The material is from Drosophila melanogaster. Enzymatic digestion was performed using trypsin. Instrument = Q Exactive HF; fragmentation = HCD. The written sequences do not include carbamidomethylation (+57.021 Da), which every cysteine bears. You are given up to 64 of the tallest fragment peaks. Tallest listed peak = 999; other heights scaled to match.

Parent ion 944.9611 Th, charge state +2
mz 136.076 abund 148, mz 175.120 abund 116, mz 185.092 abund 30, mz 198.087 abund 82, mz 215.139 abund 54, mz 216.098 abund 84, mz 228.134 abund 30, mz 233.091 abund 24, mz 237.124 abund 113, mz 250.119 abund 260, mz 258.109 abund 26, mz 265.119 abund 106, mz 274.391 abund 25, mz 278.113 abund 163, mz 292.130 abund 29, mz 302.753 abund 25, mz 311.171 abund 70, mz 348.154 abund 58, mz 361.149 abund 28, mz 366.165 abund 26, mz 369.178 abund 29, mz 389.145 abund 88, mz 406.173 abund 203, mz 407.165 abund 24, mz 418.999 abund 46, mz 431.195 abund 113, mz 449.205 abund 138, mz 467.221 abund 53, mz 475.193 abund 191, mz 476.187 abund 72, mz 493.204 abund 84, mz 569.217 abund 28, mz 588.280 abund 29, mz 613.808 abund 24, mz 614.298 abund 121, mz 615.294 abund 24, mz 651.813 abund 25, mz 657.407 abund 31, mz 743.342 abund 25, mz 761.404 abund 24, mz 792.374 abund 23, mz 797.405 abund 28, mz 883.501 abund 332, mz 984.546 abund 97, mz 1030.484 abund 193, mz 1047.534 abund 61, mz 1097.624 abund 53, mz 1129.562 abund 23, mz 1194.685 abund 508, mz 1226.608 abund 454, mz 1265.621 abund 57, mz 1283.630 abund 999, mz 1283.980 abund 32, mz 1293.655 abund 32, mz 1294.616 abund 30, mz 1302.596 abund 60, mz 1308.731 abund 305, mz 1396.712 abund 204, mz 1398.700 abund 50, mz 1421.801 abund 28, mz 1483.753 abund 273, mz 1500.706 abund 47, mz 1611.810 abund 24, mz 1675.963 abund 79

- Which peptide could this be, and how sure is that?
  NYQSIGPVSSLEFYER [very strong, 99%]

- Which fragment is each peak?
  - 1283.630: y11
- 1226.608: y10
- 1483.753: y13
- 250.119: a2
- 1396.712: y12
- 406.173: b3
- 1030.484: y8
- 475.193: b4-H2O
- 278.113: b2
- 136.076: Imm-Y
- 614.298: y4
- 175.120: y1
- 389.145: b3-NH3
- 216.098: int QS
- 493.204: b4
- 198.087: int QS-H2O
- 476.187: b4-NH3
- 1265.621: y11-H2O
- 467.221: y3
- 292.130: int YQ
- 588.280: b5-H2O
- 797.405: y14-H2O^2
- 743.342: y5
- 613.808: y10^2
- 1611.810: y14
- 1129.562: y9
Further peaks fit a co-eluting peptide: TYTTINPLTPELGAQLR/2 at m/z 944.51, with b2 265.119, b3 366.165, y6 657.407, y8 883.501, y9 984.546, y11 1194.685, y12 1308.731